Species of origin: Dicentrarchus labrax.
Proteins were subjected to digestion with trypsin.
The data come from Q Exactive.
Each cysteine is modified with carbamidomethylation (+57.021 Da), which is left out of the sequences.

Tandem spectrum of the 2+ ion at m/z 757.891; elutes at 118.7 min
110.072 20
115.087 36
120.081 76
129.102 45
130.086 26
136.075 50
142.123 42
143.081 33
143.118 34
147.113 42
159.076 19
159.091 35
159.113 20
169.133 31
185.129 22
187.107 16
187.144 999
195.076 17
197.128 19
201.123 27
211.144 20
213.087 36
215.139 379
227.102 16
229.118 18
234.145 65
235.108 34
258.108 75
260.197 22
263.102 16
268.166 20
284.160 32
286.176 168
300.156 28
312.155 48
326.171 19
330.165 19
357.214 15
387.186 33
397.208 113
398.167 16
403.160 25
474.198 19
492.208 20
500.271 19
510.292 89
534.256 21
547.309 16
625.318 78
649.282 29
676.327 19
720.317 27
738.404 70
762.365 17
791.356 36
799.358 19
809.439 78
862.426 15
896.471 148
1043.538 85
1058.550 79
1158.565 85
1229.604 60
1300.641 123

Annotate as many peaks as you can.
m/z 147.113: y1
m/z 234.145: y2
m/z 397.208: y3
m/z 510.292: y4
m/z 625.318: y5
m/z 738.404: y6
m/z 809.439: y7
m/z 896.471: y8
m/z 1043.538: y9
m/z 1158.565: y10
m/z 1229.604: y11
m/z 1300.641: y12
m/z 215.139: b2
m/z 286.176: b3
m/z 357.214: b4
m/z 129.102: y1-H2O
m/z 130.086: y1-NH3
m/z 197.128: b2-H2O
m/z 268.166: b3-H2O
m/z 187.144: a2
m/z 115.087: int AA-CO
m/z 143.081: int AA
m/z 159.076: int SA
m/z 185.129: int IA
m/z 201.123: int LD-CO
m/z 229.118: int LD
m/z 235.108: int FS
m/z 258.108: int AAD
m/z 263.102: int DF
m/z 300.156: int ALD
m/z 387.186: int SALD
m/z 120.081: imm. F
m/z 136.075: imm. Y

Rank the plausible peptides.
TIAADFSALDIYSK
ID confidence: very strong

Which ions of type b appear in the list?
b2, b3 and b4.